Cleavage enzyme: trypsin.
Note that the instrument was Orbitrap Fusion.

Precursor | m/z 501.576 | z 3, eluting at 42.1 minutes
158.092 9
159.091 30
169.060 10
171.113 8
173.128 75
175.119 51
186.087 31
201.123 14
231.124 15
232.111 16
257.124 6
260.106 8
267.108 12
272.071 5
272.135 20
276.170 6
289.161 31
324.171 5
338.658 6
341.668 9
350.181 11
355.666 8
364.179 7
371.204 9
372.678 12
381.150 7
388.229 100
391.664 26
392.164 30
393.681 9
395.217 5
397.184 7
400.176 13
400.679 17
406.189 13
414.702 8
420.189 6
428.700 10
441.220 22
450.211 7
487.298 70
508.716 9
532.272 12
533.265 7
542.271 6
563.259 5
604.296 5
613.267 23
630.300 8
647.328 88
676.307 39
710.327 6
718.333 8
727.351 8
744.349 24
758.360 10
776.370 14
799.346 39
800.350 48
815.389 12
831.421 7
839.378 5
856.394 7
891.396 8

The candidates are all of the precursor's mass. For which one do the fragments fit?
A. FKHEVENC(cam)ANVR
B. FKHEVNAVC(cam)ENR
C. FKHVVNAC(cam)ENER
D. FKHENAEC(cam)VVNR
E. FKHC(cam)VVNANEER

D; FKHENAEC(cam)VVNR. b and y ions matched: 4 for A, 4 for B, 2 for C, 14 for D and 2 for E.

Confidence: 99%
Peak labels: {"y1": 175.119, "y2": 289.161, "y3": 388.229, "y4": 487.298, "y5": 647.328, "y5++": 324.171, "y6": 776.370, "b2": 276.170, "b4": 542.271, "b6": 727.351, "b6++": 364.179, "b7": 856.394, "b7++": 428.700, "b8++": 508.716, "y1-NH3": 158.092, "y2-NH3": 272.135, "y3-NH3": 371.204, "y5-NH3": 630.300, "y6-H2O": 758.360, "b3-H2O": 395.217, "b6-NH3": 710.327, "b6-NH3++": 355.666, "b7-NH3++": 420.189, "internal NA": 186.087, "internal C(cam)V-CO": 232.111, "internal C(cam)V": 260.106, "internal HE": 267.108, "internal HEN": 381.150}